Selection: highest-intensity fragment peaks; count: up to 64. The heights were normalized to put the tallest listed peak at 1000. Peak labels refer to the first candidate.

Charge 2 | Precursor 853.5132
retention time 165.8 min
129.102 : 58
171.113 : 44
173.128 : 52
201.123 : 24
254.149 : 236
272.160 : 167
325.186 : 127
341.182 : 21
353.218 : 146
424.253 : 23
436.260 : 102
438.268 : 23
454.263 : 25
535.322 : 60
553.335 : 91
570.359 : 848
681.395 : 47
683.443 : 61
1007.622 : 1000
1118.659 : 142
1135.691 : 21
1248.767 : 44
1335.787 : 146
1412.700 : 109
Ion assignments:
| m/z | ion |
|---|---|
| 570.359 | y5 |
| 683.443 | y6 |
| 1007.622 | y9 |
| 1248.767 | y11 |
| 1335.787 | y12 |
| 171.113 | b2 |
| 272.160 | b3 |
| 129.102 | y1-H2O |
| 254.149 | b3-H2O |
| 353.218 | b4-H2O |
| 553.335 | b6-H2O |
| 681.395 | b7-H2O |
| 1118.659 | b11-H2O |
| 173.128 | int TV-CO |
| 201.123 | int TV |
| 325.186 | int PQV |
| 424.253 | int PLNV |
| 438.268 | int PQVI |
| 535.322 | int PQVIP |
Call: VATVSLQPQVIPLNVK
Assignment confidence: 99%
Modifications: none
Monoisotopic mass: 1705.0138 Da
Error: -1.1 ppm
Intensity explained: 92%
Protein's organism: Pseudomonas putida

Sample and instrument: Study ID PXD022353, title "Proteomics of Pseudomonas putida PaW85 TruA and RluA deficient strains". Species sampled: Pseudomonas putida KT2440. Sample details: strain: PaW85 (KT2440 isogenic); material: whole cells; genotype: rluA deletion; medium: M9 glucose + casamino acids; time: mid-log phase. The digest was prepared with trypsin. Analysis was carried out on LTQ Orbitrap XL.